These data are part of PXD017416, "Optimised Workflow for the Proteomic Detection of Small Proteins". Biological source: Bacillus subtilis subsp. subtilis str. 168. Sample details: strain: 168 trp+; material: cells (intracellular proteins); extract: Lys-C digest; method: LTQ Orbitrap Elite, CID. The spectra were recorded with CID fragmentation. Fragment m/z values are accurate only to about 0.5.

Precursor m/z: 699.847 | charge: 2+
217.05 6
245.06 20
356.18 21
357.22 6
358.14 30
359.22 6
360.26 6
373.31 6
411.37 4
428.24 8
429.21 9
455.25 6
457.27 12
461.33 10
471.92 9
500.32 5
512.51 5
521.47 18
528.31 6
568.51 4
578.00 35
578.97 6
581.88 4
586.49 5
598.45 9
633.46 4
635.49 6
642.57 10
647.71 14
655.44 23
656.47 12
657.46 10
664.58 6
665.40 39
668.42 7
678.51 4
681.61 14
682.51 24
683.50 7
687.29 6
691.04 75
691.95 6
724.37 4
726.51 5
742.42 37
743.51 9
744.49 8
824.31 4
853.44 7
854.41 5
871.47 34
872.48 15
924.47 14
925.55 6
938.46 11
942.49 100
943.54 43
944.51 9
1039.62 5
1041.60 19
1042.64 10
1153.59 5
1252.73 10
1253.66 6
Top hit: DELVAESGHTNVK [high]
Molecular formula: C58H95N17O23 | Calculated monoisotopic mass: 1397.6787 Da | Taxon: Bacillus subtilis | Order taken from the database: none
Marked peaks:
942.49 y9
691.04 precursor-H2O^2+
943.54 y9 isotope
742.42 y7
578.00 y11^2+
871.47 y8
358.14 b3
655.44 y6
245.06 b2
1041.60 y10
521.47 y10^2+
872.48 y8 isotope
924.47 y9-H2O
457.27 b4
656.47 y6 isotope
938.46 b9
1042.64 y10 isotope
642.57 y12^2+
461.33 y4
1252.73 b12
429.21 a4
598.45 y5
743.51 y7 isotope
471.92 y9^2+
853.44 y8-H2O
360.26 y3
1253.66 b12 isotope
359.22 b3 isotope
528.31 b5
217.05 a2
500.32 a5
726.51 b7-H2O
1153.59 b11
1039.62 b10
724.37 y7-H2O